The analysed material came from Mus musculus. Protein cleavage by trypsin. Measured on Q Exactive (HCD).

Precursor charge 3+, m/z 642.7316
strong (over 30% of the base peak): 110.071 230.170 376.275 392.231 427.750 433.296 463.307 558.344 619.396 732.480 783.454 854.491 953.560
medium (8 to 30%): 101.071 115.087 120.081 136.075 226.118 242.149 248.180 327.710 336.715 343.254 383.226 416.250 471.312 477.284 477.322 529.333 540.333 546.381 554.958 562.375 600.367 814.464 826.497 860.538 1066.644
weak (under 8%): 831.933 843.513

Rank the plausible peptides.
(tmt)-LQSPQAVLQLGVSK(tmt), secure, 99%

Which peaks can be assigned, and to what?
ion	m/z
Imm-Q	101.071
internal PQ	226.118
cleaved tag	230.170
internal LQ	242.149
b1	343.254
y1	376.275
y2	463.307
b2	471.312
b3-H2O	540.333
b3	558.344
y3	562.375
y4	619.396
y5	732.480
b5	783.454
a6	826.497
y6-NH3	843.513
b6	854.491
y6	860.538
b7	953.560
b8	1066.644

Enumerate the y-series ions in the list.
y1, y2, y3, y4, y5 and y6.

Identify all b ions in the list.
b1, b2, b3, b5, b6, b7 and b8.

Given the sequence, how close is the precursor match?
The theoretical value, m/z 642.7311, yields a relative error of +0.7 ppm.